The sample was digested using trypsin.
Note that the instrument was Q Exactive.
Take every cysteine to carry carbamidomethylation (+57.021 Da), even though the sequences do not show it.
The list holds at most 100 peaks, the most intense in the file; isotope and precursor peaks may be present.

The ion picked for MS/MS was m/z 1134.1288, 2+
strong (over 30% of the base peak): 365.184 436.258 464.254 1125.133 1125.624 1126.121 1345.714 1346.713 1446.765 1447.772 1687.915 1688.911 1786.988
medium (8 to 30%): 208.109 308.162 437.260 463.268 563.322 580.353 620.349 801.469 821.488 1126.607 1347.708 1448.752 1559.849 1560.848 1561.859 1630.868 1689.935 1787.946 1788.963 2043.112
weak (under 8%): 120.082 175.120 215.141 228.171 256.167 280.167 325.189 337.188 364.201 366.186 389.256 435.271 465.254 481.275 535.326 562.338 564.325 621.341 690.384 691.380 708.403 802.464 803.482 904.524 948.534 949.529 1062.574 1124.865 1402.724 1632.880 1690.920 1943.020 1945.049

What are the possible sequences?
#1 QPVGVVGAITPWNFPLAMITR: confident, 99%

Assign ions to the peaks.
120.082: F immonium | 175.120: y1 | 208.109: b2-H2O | 215.141: internal IT | 256.167: internal VGV | 308.162: b3-NH3 | 325.189: b3 | 364.201: b4-H2O | 365.184: b4-NH3 | 366.186: b4-NH3 isotope | 389.256: y3 | 463.268: b5-H2O | 464.254: b5-NH3 | 465.254: b5-NH3 isotope | 481.275: b5 | 562.338: b6-H2O | 563.322: b6-NH3 | 564.325: b6-NH3 isotope | 580.353: b6 | 620.349: b7-NH3 | 690.384: b8-H2O | 691.380: b8-NH3 | 708.403: b8 | 801.469: y7 | 803.482: b9-H2O | 821.488: b9 | 904.524: b10-H2O | 948.534: y8 | 949.529: y8 isotope | 1062.574: y9 | 1125.133: prec-H2O 2+ | 1345.714: y11 | 1346.713: y11 isotope | 1347.708: y11 2nd isotope | 1446.765: y12 | 1447.772: y12 isotope | 1448.752: b14-H2O | 1559.849: y13 | 1560.848: y13 isotope | 1561.859: y13 2nd isotope | 1630.868: y14 | 1687.915: y15 | 1688.911: y15 isotope | 1786.988: y16 | 1943.020: y18